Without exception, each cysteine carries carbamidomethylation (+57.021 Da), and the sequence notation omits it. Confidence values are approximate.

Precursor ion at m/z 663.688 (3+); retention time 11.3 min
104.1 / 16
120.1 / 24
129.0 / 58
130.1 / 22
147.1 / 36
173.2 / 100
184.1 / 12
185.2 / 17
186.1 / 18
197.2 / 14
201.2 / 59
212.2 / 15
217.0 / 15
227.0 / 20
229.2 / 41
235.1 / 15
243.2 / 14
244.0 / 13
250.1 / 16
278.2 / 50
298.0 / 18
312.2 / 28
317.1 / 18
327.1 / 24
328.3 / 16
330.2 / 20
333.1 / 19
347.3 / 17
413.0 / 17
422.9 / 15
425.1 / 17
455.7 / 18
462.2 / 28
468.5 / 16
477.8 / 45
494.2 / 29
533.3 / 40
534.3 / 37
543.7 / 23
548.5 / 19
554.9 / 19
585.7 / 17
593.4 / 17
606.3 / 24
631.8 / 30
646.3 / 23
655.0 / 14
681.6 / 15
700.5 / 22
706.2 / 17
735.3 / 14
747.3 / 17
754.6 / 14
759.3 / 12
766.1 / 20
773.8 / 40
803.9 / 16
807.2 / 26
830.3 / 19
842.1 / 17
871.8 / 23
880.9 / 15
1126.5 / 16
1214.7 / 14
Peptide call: NNTLM(ox)GKPTEGALIALAMK, confident, 99%
Mods: oxidation on M5
Calculated monoisotopic mass: 1988.0435 Da
Cleavages seen: 11 of 18
Measured neutral mass: 1988.042 Da
Peak labels: y1 at 147.1 | y2 at 278.2 | y4 at 462.2 | y5 at 533.3 | y6 at 646.3 | y7 at 759.3 | y12 at 1214.7 | y14^2+ at 700.5 | y15^2+ at 773.8 | y17^2+ at 880.9 | b2 at 229.2 | b3 at 330.2 | y1-H2O at 129.0 | b4-H2O at 425.1 | a2 at 201.2 | a7 at 747.3 | y16^2+ or y8 at 830.3 | imm(M) at 104.1

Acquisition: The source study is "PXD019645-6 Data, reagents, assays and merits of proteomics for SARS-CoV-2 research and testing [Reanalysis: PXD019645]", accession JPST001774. Digestion: trypsin. MS used: Orbitrap Fusion Lumos. Low-resolution MS/MS; allow 0.5 m/z on fragment masses.